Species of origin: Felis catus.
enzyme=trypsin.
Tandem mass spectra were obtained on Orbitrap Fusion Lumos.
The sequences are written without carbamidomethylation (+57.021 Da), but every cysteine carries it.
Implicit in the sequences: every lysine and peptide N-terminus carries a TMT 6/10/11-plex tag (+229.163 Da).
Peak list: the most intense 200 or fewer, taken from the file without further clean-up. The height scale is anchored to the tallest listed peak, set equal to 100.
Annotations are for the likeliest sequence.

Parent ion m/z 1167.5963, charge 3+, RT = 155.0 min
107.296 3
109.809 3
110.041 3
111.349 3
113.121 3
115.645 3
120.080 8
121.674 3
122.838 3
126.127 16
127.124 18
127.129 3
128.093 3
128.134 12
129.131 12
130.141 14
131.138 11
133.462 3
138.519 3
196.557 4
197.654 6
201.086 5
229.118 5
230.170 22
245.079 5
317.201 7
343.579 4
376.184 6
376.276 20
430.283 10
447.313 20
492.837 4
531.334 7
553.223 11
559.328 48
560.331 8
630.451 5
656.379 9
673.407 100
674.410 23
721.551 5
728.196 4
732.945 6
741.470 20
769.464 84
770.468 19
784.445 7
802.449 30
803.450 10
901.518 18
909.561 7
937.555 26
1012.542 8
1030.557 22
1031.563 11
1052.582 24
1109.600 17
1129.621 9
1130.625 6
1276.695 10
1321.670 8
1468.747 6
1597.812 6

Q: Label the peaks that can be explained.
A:
* 120.080 = imm(F)
* 126.127 = tag reporter
* 127.124 = tag reporter
* 127.129 = tag reporter
* 128.134 = tag reporter
* 129.131 = tag reporter
* 130.141 = tag reporter
* 131.138 = tag reporter
* 201.086 = internal EA
* 229.118 = internal VE
* 230.170 = cleaved tag
* 317.201 = b1
* 376.184 = internal EFV
* 376.276 = y1
* 430.283 = b2
* 447.313 = y2
* 531.334 = a3
* 553.223 = internal PAN(+0.98)GPD
* 559.328 = b3
* 560.331 = b3 isotope
* 656.379 = b4
* 673.407 = y4
* 674.410 = y4 isotope
* 741.470 = a5
* 769.464 = b5
* 770.468 = b5 isotope
* 784.445 = y5-H2O
* 802.449 = y5
* 803.450 = y5 isotope
* 901.518 = y6
* 909.561 = a7
* 937.555 = b7
* 1012.542 = y7-H2O
* 1030.557 = y7
* 1031.563 = y7 isotope
* 1052.582 = b8
* 1109.600 = b9
* 1129.621 = y8
* 1130.625 = y8 isotope
* 1276.695 = y9
* 1321.670 = b11
* 1468.747 = b12

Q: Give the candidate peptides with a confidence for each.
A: SLEPLPAN(+0.98)GPDFGALGEEAEFVEVEPEAK - 99%

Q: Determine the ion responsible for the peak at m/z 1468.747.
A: The peak at m/z 1468.747 belongs to b12, i.e. the first 12 residues (SLEPLPANGPDF), charge 1+.

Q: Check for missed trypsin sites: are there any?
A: None were missed.

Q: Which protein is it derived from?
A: POTRA domain-containing protein (SAMM50, A0ABI7YEQ9), residues 8 to 36.

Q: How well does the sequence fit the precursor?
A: The error is +0.5 ppm, given a calculated m/z of 1167.5957.